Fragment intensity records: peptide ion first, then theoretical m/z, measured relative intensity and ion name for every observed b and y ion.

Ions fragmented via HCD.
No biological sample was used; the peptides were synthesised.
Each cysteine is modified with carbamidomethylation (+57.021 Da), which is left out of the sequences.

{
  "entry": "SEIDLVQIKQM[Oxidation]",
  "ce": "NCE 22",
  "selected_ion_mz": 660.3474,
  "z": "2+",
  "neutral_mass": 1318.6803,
  "mass_to_charge": [166.0532, 217.0819, 294.1118, 330.1660, 422.2068, 445.1929, 495.7681, 535.2908, 552.3101, 558.2770, 657.3454, 663.3494, 762.4178, 785.4039, 875.5019, 898.4880, 990.5289, 1026.5830, 1103.6129, 1154.6416],
  "y": [13, 41, 14, 17, 73, 37, 1, 47, 27, 43, 40, 100, 70, 20, 20, 29, 41, 3, 13, 11],
  "annotation": ["y1", "b2", "y2", "b3", "y3", "b4", "y8^2", "y4", "y9^2", "b5", "b6", "y5", "y6", "b7", "y7", "b8", "y8", "b9", "y9", "b10"]
}

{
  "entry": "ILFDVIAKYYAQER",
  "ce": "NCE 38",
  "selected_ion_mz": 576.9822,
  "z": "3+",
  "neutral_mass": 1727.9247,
  "mass_to_charge": [175.1190, 227.1754, 304.1616, 415.1956, 432.2201, 479.2431, 489.2708, 503.2572, 514.7616, 571.3036, 588.3392, 620.8379, 666.3206, 678.3513, 751.8856, 808.4276, 829.3839, 957.4789, 1028.5160, 1141.6000, 1240.6685, 1355.6954],
  "y": [26, 31, 4, 3, 7, 13, 3, 22, 11, 8, 2, 6, 51, 7, 8, 3, 100, 56, 93, 34, 4, 6],
  "annotation": ["y1", "b2", "y2", "y6^2", "y3", "y7^2", "b4", "y4", "y8^2", "y9^2", "b5", "y10^2", "y5", "y11^2", "y12^2", "y13^2", "y6", "y7", "y8", "y9", "y10", "y11"]
}

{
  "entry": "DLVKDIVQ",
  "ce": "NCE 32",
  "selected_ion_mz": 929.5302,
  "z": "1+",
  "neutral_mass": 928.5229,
  "mass_to_charge": [147.0764, 229.1183, 246.1448, 328.1867, 456.2816, 571.3086, 602.3508, 684.3926, 701.4192, 783.4611],
  "y": [4, 50, 4, 25, 53, 100, 26, 53, 5, 22],
  "annotation": ["y1", "b2", "y2", "b3", "b4", "b5", "y5", "b6", "y6", "b7"]
}

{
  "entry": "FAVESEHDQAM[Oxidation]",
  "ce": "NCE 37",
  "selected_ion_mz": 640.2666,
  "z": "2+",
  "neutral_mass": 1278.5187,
  "mass_to_charge": [166.0532, 219.1128, 237.0903, 318.1812, 365.1489, 447.2238, 480.1759, 617.2348, 746.2774, 800.3574, 833.3094, 915.3843, 962.3520, 1043.4429, 1061.4204, 1114.4800, 1132.4575],
  "y": [51, 100, 21, 7, 3, 2, 3, 18, 3, 2, 14, 7, 12, 6, 7, 2, 3],
  "annotation": ["y1", "b2", "y2", "b3", "y3", "b4", "y4", "y5", "y6", "b7", "y7", "b8", "y8", "b9", "y9", "b10", "y10"]
}

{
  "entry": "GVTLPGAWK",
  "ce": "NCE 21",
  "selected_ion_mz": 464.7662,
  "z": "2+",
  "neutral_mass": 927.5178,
  "mass_to_charge": [157.0972, 258.1448, 279.6554, 371.2289, 386.7213, 558.3035, 671.3875, 772.4352],
  "y": [34, 25, 12, 8, 8, 100, 18, 81],
  "annotation": ["b2", "b3", "y5^2", "b4", "y7^2", "y5", "y6", "y7"]
}

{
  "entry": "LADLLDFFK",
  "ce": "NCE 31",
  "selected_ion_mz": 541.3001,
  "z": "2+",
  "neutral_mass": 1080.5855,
  "mass_to_charge": [147.1128, 185.1284, 294.1812, 300.1554, 413.2395, 441.2496, 556.2766, 669.3607, 782.4447, 897.4716, 968.5088],
  "y": [8, 56, 15, 48, 7, 21, 24, 37, 23, 100, 53],
  "annotation": ["y1", "b2", "y2", "b3", "b4", "y3", "y4", "y5", "y6", "y7", "y8"]
}

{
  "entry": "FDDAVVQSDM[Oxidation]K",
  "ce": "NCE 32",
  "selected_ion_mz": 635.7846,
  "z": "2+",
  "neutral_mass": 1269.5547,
  "mass_to_charge": [147.1128, 263.1026, 294.1482, 362.1707, 378.1296, 409.1751, 449.1667, 496.2072, 548.2351, 624.2657, 723.3342, 822.4026, 893.4397, 1008.4666, 1123.4935],
  "y": [17, 42, 47, 3, 84, 15, 45, 41, 17, 30, 100, 52, 27, 35, 20],
  "annotation": ["y1", "b2", "y2", "y6^2", "b3", "y3", "b4", "y4", "b5", "y5", "y6", "y7", "y8", "y9", "y10"]
}

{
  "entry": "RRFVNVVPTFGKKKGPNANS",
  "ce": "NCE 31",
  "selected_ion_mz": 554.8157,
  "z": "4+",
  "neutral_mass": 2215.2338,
  "mass_to_charge": [106.0499, 220.0928, 291.1299, 291.1802, 337.1983, 357.2137, 386.7325, 408.2221, 436.2667, 467.9420, 472.2696, 484.7931, 510.6403, 535.3169, 553.3386, 559.2471, 572.3458, 604.6967, 608.8511, 637.3618, 642.7110, 666.3900, 673.3647, 687.3420, 701.4093, 704.4044, 815.4370, 871.5261, 1000.5534],
  "y": [20, 24, 3, 3, 4, 3, 21, 5, 66, 3, 4, 7, 20, 100, 19, 7, 11, 4, 23, 49, 31, 74, 18, 13, 23, 19, 15, 4, 4],
  "annotation": ["y1", "y2", "y3", "b7^3", "b5^2", "b9^3", "b6^2", "y8^2", "b7^2", "b12^3", "y9^2", "b8^2", "b13^3", "b9^2", "b14^3", "y6", "b15^3", "b16^3", "b10^2", "b11^2", "b17^3", "b18^3", "y13^2", "y7", "b12^2", "b19^3", "y8", "b7", "y10"]
}

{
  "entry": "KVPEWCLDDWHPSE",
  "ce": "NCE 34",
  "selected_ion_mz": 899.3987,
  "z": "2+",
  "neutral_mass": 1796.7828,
  "mass_to_charge": [148.0604, 228.1707, 235.0925, 332.1452, 454.2660, 469.2041, 655.2834, 672.7693, 733.8297, 770.3104, 785.8170, 835.3512, 885.3373, 998.4214, 1028.4869, 1143.5139, 1158.4520, 1329.5933, 1344.5314, 1466.6521, 1473.5740, 1570.6267],
  "y": [4, 11, 19, 100, 2, 17, 16, 4, 3, 8, 34, 2, 11, 10, 2, 4, 12, 3, 11, 3, 1, 2],
  "annotation": ["y1", "b2", "y2", "y3", "b4", "y4", "y5", "y10^2", "b11^2", "y6", "y12^2", "y13^2", "y7", "y8", "b8", "b9", "y9", "b10", "y10", "b11", "y11", "y12"]
}

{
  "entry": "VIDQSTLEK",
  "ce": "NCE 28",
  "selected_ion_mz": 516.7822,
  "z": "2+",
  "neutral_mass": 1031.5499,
  "mass_to_charge": [147.1128, 213.1598, 276.1554, 328.1867, 389.2395, 467.2480, 490.2871, 577.3192, 705.3777, 820.4047, 933.4888],
  "y": [2, 21, 2, 3, 2, 4, 3, 8, 10, 100, 15],
  "annotation": ["y1", "b2", "y2", "b3", "y3", "y8^2", "y4", "y5", "y6", "y7", "y8"]
}

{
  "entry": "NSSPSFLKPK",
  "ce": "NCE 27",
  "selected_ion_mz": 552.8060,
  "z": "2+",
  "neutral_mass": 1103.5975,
  "mass_to_charge": [147.1128, 202.0822, 244.1656, 289.1143, 360.2262, 372.2605, 408.7525, 452.2686, 485.3446, 495.7846, 632.4130, 719.4450, 733.3515, 816.4978, 861.4465, 903.5298, 990.5618],
  "y": [2, 62, 24, 15, 1, 9, 38, 40, 5, 14, 5, 9, 3, 100, 2, 29, 3],
  "annotation": ["y1", "b2", "y2", "b3", "y6^2", "y3", "y7^2", "y8^2", "y4", "y9^2", "y5", "y6", "b7", "y7", "b8", "y8", "y9"]
}